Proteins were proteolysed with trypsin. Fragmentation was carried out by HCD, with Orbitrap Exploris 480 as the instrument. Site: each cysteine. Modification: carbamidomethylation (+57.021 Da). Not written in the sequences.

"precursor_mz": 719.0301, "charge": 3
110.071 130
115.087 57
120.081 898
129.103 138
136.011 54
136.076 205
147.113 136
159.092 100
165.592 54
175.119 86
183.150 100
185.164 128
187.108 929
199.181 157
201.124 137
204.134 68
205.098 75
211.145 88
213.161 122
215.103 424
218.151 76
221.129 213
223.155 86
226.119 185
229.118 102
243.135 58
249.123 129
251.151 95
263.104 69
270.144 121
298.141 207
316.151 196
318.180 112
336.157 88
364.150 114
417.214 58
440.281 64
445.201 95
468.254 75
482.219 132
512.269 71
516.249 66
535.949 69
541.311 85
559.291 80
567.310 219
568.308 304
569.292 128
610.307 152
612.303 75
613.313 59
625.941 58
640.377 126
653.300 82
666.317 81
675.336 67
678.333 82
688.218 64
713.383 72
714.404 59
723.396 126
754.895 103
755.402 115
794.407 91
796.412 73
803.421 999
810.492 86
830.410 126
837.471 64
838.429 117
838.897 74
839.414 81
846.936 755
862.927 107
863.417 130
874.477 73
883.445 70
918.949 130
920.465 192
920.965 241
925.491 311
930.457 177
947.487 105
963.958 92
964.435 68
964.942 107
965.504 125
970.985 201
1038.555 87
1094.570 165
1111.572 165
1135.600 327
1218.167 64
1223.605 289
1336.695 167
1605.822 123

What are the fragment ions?
mz,ion
175.119,y1 +R
482.219,y3 +FC
610.307,y4 +K
723.396,y5 +I
1094.570,y8 +EEL
1223.605,y9 +E
612.303,y9(2+)
1336.695,y10 +I
754.895,y12(2+) +AT
1605.822,y13 +P
803.421,y13(2+)
846.936,y14(2+) +S
920.465,y15(2+) +F
970.985,y16(2+) +T
215.103,b2 +DV
316.151,b3 +T
794.407,y13-H2O(2+)
838.429,y14-NH3(2+)
298.141,b3-H2O
187.108,a2
201.124,internal-VT
221.129,internal-TF-CO
243.135,internal-IE
249.123,internal-TF
270.144,internal-PAT
336.157,internal-TFS
512.269,internal-PATIE
120.081,imm F
755.402,y12(2+) M+1
920.965,y15(2+) M+1

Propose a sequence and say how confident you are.
1. DVTFSPATIEEELIKFCR (almost certain, 99%)